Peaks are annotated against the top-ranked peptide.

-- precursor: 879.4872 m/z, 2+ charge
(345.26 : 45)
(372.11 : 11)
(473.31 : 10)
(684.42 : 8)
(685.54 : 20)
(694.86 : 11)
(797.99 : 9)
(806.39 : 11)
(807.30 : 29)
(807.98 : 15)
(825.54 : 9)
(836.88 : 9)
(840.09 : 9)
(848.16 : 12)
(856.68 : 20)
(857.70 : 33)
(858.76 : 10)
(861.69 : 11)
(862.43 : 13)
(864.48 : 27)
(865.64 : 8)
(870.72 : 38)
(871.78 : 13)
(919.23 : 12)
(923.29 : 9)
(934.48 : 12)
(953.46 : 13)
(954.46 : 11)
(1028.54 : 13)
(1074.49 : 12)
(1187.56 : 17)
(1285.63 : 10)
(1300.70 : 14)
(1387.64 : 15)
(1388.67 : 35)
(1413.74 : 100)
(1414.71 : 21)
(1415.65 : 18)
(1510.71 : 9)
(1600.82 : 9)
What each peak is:
1074.49,y9
1187.56,y10 +L
1300.70,y11 +L
1413.74,y12 +I
345.26,b1 +[TMT6plex]-N[Deamidated]
684.42,b4 +ILL
1028.54,b7 +TNE
870.72,prec-H2O++
1414.71,y12 13C
Best candidate: [TMT6plex]-N[Deamidated]ILLTNEQLENAR, moderate
Neutral mass: 1756.960 Da

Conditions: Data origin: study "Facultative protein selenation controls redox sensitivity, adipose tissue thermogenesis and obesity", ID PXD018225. This one is from Mus musculus. Proteolytic enzyme: trypsin. Acquisition: CID on LTQ Orbitrap Velos. Fragments were measured at unit resolution, so match them within 0.5 m/z.